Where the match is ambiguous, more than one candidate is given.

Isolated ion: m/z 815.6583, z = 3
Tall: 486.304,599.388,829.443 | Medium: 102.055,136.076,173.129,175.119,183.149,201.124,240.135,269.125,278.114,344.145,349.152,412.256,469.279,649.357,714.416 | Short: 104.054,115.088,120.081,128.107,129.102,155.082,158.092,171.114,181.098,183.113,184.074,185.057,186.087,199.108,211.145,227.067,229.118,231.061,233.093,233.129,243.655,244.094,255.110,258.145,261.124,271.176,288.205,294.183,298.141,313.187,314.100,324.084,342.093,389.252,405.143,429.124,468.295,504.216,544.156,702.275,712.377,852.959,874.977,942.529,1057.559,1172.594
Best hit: VTGMDS[+79.9663]EDDNEDDLDDLPTLR
Certainty: 99%
Formula: C94H150N25O47PS; Calculated mass: 2443.9574 Da; Cleavages seen: 13 of 20; Species: Neurospora crassa; Precursor neutral mass: 2443.953 Da; Residues the ladder does not order: V1-T2, M4-D5, S6-E11
Explained peaks:
imm E: 102.06
imm M: 104.05
y1-NH3: 158.09
int. PT-CO: 171.11
a2: 173.13
y1: 175.12
int. PT-H2O: 181.10
b2-H2O: 183.11
int. LP-CO: 183.15
int. PT: 199.11
b2: 201.12
int. LP: 211.15
int. DL: 229.12
int. DD: 231.06
b3-H2O: 240.14
y4++: 243.66
int. NE: 244.09
b3: 258.15
y2-NH3: 271.18
y2: 288.21
int. DDL: 344.15
y3: 389.25
int. TGMD: 405.14
y4-H2O: 468.30
y4-NH3: 469.28
y4: 486.30
b5: 504.22
y5: 599.39
b7-H3PO4: 702.28
y6: 714.42
y7: 829.44
y8: 942.53
y9: 1057.56
y10: 1172.59

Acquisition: The sample material stems from Neurospora crassa. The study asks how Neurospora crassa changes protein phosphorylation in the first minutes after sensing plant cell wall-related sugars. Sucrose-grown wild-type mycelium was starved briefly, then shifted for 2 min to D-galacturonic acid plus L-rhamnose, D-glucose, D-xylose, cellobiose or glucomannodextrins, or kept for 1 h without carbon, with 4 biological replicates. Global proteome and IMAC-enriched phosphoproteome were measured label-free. Recorded for this sample: strain: FGSC 2489; genotype: wild type; medium: Vogel's salts, pre-grown on 2% sucrose; treatment: D-galacturonic acid + L-rhamnose; dose: 1 mM each; time: 2 minute; extract: IMAC phosphopeptide enrichment. Proteins were digested with trypsin. The mass spectrometer was Q Exactive.